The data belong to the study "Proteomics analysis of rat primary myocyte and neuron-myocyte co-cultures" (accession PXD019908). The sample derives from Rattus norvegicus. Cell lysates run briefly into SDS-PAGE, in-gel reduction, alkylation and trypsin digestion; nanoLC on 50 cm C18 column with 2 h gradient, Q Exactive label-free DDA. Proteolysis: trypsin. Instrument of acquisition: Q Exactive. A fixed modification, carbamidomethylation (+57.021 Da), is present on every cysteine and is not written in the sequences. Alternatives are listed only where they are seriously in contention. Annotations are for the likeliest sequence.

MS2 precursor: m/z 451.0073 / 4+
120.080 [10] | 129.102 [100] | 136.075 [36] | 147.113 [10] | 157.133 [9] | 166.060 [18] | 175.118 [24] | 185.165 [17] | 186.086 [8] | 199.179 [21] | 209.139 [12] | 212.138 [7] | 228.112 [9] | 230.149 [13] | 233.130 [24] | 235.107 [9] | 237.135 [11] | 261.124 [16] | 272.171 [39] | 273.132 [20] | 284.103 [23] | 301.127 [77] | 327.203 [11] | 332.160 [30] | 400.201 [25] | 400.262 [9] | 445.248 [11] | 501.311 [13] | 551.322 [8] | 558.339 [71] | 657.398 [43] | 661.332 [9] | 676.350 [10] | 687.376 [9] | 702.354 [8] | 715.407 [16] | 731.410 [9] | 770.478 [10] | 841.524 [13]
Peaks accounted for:
ion	m/z
y1	175.118
y2	272.171
y3	400.262
y4	501.311
y5	558.339
y6	657.398
y7	770.478
y8	841.524
y10^2+	551.322
b2	301.127
b3	400.201
a2	273.132
HV-CO internal	209.139
TK-H2O internal	212.138
TK internal	230.149
PY-CO internal	233.130
YA internal	235.107
HV internal	237.135
PY internal	261.124
TKP internal	327.203
PYA internal	332.160
imm(Y)	136.075
Proposed sequence: YHVATKPYAIVGTKPR (prob. 99%)
Chemical formula: C84H133N23O21 | Mass error: -2.5 ppm | Protein match: NADH dehydrogenase [ubiquinone] 1 beta subcomplex subunit 6 (Ndufb6, A6IIR1) | Organism: Rattus norvegicus | Measured neutral mass: 1800.000 Da | Order not fixed by the main ion series: Y1-H2, A4-K6, P7-Y8